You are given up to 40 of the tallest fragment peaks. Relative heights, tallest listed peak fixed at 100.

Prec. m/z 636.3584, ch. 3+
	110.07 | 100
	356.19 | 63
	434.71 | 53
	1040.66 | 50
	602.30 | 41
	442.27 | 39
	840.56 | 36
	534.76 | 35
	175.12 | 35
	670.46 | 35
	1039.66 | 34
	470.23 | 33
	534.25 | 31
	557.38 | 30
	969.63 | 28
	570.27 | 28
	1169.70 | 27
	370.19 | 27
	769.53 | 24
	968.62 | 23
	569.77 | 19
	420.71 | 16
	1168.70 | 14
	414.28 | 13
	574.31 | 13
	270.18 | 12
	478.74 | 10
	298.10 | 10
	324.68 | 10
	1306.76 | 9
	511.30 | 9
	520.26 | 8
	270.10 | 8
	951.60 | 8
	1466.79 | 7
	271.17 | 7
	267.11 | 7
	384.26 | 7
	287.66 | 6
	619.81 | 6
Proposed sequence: [TMTpro]-HC[Carbamidomethyl]HEAQAVLGVLLR
Probability: 99%
Modified residues: a TMTpro tag on the N-terminus and carbamidomethylation on C2 | Elemental formula: C77[13C]7H140N24[15N]2O22S | Species: Homo sapiens
Peak annotations:
110.07	imm H
434.71	b_4²⁺
602.30	b_2
442.27	b_1
840.56	y_8
534.76	b_6²⁺ 13C
175.12	y_1
670.46	y_6
1039.66	y_10
470.23	b_5²⁺
534.25	b_6²⁺
557.38	y_5
370.19	b_3²⁺
769.53	y_7
968.62	y_9
569.77	b_7²⁺
1168.70	y_11
414.28	a_1
574.31	a_2
270.18	internal VLG
298.10	internal C[Carbamidomethyl]H
270.10	internal C[Carbamidomethyl]H-CO
951.60	y_9-NH3
271.17	y_2-NH3
267.11	internal HE
384.26	y_3-NH3

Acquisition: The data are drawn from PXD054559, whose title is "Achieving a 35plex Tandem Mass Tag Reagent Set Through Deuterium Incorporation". Source species: Homo sapiens. Experimental condition: material: cells. The protease used was trypsin. Fragmentation method: HCD.